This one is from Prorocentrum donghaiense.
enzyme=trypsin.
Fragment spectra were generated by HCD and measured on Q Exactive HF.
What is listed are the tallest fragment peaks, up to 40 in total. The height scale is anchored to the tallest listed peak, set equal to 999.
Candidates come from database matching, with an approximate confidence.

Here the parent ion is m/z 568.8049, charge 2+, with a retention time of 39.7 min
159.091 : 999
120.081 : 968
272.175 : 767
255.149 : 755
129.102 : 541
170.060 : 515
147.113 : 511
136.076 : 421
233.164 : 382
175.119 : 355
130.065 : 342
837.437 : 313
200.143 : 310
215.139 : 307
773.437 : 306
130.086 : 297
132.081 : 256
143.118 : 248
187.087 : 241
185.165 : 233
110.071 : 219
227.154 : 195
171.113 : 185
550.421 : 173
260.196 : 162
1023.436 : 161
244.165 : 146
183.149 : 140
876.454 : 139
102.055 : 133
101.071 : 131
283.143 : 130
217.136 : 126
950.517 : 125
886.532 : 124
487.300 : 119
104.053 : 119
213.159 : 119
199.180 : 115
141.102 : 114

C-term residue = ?
It is lysine (K).

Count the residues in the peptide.
Peptide length = 9 residues.

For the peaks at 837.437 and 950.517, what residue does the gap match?
Here the gap is 113.080, a match for leucine or isoleucine (L/I) with its residue mass of 113.084.

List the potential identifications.
WLTDM[+15.9949]TLLK - very strong, 99%

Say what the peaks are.
147.113 -> y1 +K, 260.196 -> y2 +L, 837.437 -> y7, 950.517 -> y8 +L, 129.102 -> y1-H2O, 130.086 -> y1-NH3, 773.437 -> y7-CH4SO, 272.175 -> a2, 104.053 -> imm M, 159.091 -> imm W

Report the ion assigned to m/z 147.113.
m/z 147.113 is identified as y1, representing the last residue (K), charge 1+.